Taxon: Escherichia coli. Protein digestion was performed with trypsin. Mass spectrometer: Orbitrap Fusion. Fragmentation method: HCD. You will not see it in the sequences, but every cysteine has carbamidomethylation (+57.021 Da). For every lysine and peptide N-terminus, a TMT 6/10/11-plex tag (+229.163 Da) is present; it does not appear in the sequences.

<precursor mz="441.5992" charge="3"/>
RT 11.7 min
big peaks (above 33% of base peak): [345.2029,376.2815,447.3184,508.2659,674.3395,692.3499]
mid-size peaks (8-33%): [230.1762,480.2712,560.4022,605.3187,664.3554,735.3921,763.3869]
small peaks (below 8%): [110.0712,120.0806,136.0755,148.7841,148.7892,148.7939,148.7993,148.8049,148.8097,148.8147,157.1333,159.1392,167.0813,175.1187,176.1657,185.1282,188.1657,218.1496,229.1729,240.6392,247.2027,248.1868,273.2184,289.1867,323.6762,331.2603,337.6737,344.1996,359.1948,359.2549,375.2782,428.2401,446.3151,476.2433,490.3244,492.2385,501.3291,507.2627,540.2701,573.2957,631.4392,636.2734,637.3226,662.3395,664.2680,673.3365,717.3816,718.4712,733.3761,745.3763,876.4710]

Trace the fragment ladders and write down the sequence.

Precursor record: m/z 441.5992 | charge 3+ | neutral mass 1321.776 Da.

The y series goes from the C-terminus, and its starting value is water plus a proton (19.018):
y1 376.2815: +357.2637 = K(+229.16)
y2 447.3184: +71.0369 = A
y3 560.4022: +113.0838 = L/I
y4 631.4392: +71.0370 = A
y5 718.4712: +87.0320 = S
Step from the final y ion to the whole peptide (MH+): 604.31 = residues not identified by this step

b ions in order from the N-terminus, measured from a proton (1.007):
b1 345.2029: +344.1956 = D with the terminal +229.16
b2 508.2659: +163.0630 = Y
b3 605.3187: +97.0528 = P
b4 692.3499: +87.0312 = S
b5 763.3869: +71.0370 = A
b6 876.4710: +113.0841 = L/I
Delta mass, final b ion to full peptide (MH+ minus water): 428.30 = a gap that fits A + K(+229.16) (order open)

Sequence matched: DYPSALAK (theoretical mass 1321.765 Da). The steps do not tell L from I, so the letters chosen there are not shown by the ladders.

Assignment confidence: 99%
Peak identities:
376.2815  y1
447.3184  y2
560.4022  y3
631.4392  y4
718.4712  y5
345.2029  b1
508.2659  b2
605.3187  b3
692.3499  b4
763.3869  b5
876.4710  b6
359.2549  y1-NH3
674.3395  b4-H2O
745.3763  b5-H2O
480.2712  a2
664.3554  a4
735.3921  a5
157.1333  internal-AL-CO
185.1282  internal-AL
136.0755  immonium Y